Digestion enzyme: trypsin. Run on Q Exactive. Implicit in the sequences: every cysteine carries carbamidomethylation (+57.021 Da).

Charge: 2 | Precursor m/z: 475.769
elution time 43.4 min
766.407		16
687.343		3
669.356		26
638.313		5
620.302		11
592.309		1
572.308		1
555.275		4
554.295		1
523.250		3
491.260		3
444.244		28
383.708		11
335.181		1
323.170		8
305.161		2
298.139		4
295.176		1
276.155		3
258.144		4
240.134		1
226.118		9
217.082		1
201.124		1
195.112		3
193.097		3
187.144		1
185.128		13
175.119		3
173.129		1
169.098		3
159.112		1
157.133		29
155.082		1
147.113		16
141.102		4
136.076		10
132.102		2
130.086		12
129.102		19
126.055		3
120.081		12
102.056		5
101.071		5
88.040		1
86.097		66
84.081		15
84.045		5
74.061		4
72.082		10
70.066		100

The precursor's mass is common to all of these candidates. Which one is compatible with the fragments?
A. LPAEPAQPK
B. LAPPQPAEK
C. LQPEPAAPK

B, namely LAPPQPAEK. Matched b and y fragment ions: 3 for A, 9 for B and 1 for C.

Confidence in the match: near certain
Interpreted peaks:
m/z 70.066: imm(P)
m/z 86.097: imm(L/I)
m/z 157.133: a2
m/z 444.244: y4
m/z 669.356: y6
m/z 129.102: y1-H2O
m/z 147.113: y1
m/z 766.407: y7
m/z 84.081: imm(K-NH3)
m/z 185.128: b2
m/z 130.086: y1-NH3
m/z 620.302: internal PPQPAE
m/z 383.708: y7²⁺
m/z 226.118: internal PQ
m/z 323.170: internal PPQ
m/z 84.045: imm(E-H2O)
m/z 102.056: imm(E)
m/z 101.071: imm(Q)
m/z 555.275: y5-NH3
m/z 141.102: internal AP-CO
m/z 298.139: internal PAE
m/z 258.144: y2-H2O
m/z 491.260: internal PPQPA
m/z 523.250: internal PQPAE
m/z 276.155: y2
m/z 169.098: internal AP
m/z 195.112: internal PP
m/z 554.295: y5-H2O
m/z 572.308: y5
m/z 335.181: y6²⁺